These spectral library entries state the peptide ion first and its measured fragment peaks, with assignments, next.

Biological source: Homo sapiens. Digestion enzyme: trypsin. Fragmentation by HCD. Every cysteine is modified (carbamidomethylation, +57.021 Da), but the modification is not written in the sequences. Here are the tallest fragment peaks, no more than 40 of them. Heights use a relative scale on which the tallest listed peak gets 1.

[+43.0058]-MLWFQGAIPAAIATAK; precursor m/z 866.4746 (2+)
m/z: 159.092 Int.: 1.00 imm(W)
m/z: 288.138 Int.: 0.66 b2+
m/z: 742.446 Int.: 0.66 y8+
m/z: 175.054 Int.: 0.52 b1+
m/z: 983.589 Int.: 0.48 y11+
m/z: 474.218 Int.: 0.39 b3+
m/z: 120.081 Int.: 0.34 imm(F)
m/z: 1258.713 Int.: 0.28 y13+
m/z: 1111.646 Int.: 0.25 y12+
m/z: 855.532 Int.: 0.17 y9+
m/z: 300.172 Int.: 0.17 internal-LW
m/z: 136.076 Int.: 0.15
m/z: 390.237 Int.: 0.14 y4+
m/z: 129.103 Int.: 0.13 y1-H2O+
m/z: 147.113 Int.: 0.12 y1+
m/z: 926.571 Int.: 0.12 y10+
m/z: 806.356 Int.: 0.11
m/z: 240.135 Int.: 0.11 internal-PAA
m/z: 306.161 Int.: 0.11 internal-WF-CO
m/z: 1094.612 Int.: 0.10 y12-NH3+
m/z: 175.119 Int.: 0.10
m/z: 373.185 Int.: 0.09
m/z: 173.093 Int.: 0.09 internal-AT
m/z: 147.059 Int.: 0.09 a1+
m/z: 334.155 Int.: 0.09 internal-WF
m/z: 104.053 Int.: 0.08 imm(M)
m/z: 446.222 Int.: 0.08 a3+
m/z: 101.072 Int.: 0.08 imm(Q)
m/z: 276.134 Int.: 0.08 internal-FQ
m/z: 141.102 Int.: 0.08
m/z: 130.087 Int.: 0.08 y1-NH3+
m/z: 424.255 Int.: 0.08 internal-PAAIA
m/z: 503.319 Int.: 0.08 y5+
m/z: 272.175 Int.: 0.08 internal-LW-CO
m/z: 353.220 Int.: 0.07 internal-AIPA
m/z: 257.126 Int.: 0.07 internal-QGA
m/z: 319.197 Int.: 0.07 y3+
m/z: 621.287 Int.: 0.06 b4+
m/z: 462.215 Int.: 0.06 internal-WFQ
m/z: 486.268 Int.: 0.06
P(correct): 99%

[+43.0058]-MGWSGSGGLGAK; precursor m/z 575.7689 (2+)
m/z: 733.383 Int.: 1.00 y9+
m/z: 159.092 Int.: 1.00 imm(W)
m/z: 976.484 Int.: 0.48 y11+
m/z: 646.352 Int.: 0.42 y8+
m/z: 104.053 Int.: 0.39 imm(M)
m/z: 175.053 Int.: 0.32 b1+
m/z: 536.279 Int.: 0.31
m/z: 147.059 Int.: 0.30 a1+
m/z: 796.464 Int.: 0.27
m/z: 258.108 Int.: 0.18
m/z: 244.108 Int.: 0.16 internal-GW
m/z: 390.159 Int.: 0.16 a3+
m/z: 240.098 Int.: 0.15
m/z: 130.065 Int.: 0.15
m/z: 216.113 Int.: 0.13 internal-GW-CO
m/z: 232.075 Int.: 0.12 b2+
m/z: 357.177 Int.: 0.11
m/z: 725.428 Int.: 0.10
m/z: 275.171 Int.: 0.10 y3+
m/z: 589.330 Int.: 0.10 y7+
m/z: 129.102 Int.: 0.10 y1-H2O+
m/z: 136.076 Int.: 0.09
m/z: 919.462 Int.: 0.08 y10+
m/z: 502.298 Int.: 0.08 y6+
m/z: 263.139 Int.: 0.07
m/z: 626.360 Int.: 0.07
m/z: 532.322 Int.: 0.07
m/z: 147.113 Int.: 0.06 y1+
m/z: 418.154 Int.: 0.06 b3+
m/z: 241.031 Int.: 0.06
m/z: 120.081 Int.: 0.06
m/z: 451.721 Int.: 0.06 y10-NH3++
m/z: 132.081 Int.: 0.06
m/z: 375.148 Int.: 0.05
m/z: 200.103 Int.: 0.05
m/z: 428.214 Int.: 0.05
m/z: 416.095 Int.: 0.05
m/z: 155.127 Int.: 0.05
m/z: 329.182 Int.: 0.05
m/z: 221.113 Int.: 0.05
P(correct): 99%